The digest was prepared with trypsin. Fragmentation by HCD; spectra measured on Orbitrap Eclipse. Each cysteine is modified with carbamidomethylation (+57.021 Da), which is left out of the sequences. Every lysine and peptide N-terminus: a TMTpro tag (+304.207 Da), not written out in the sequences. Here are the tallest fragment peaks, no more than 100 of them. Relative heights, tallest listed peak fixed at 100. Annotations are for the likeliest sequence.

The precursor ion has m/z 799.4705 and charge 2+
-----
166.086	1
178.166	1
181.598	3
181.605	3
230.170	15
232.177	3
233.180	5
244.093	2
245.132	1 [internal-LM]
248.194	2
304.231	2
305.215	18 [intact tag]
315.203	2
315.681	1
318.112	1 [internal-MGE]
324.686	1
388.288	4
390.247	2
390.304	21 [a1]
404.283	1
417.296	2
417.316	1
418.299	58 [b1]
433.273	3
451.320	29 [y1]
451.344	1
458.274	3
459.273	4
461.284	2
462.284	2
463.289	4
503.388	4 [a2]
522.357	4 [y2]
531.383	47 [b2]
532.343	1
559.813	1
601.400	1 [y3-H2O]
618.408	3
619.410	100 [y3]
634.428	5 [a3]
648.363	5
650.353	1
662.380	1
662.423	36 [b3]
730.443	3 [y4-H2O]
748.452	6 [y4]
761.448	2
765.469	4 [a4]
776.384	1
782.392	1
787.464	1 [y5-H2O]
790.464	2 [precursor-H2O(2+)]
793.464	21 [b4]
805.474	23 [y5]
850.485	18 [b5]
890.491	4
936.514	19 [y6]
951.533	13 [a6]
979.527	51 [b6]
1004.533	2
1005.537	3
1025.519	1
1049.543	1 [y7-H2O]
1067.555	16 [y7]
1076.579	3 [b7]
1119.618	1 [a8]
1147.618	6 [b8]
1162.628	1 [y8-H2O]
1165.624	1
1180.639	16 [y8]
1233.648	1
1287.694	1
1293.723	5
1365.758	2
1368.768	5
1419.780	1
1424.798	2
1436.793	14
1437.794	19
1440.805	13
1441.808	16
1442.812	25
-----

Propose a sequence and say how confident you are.
- LLMMGEPAK, probability 99%

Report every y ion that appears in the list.
y1, y2, y3, y4, y5, y6, y7 and y8.

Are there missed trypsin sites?
None present.

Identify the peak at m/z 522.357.
The ion at m/z 522.357 is y2, corresponding to the last 2 residues (AK), charge 1+.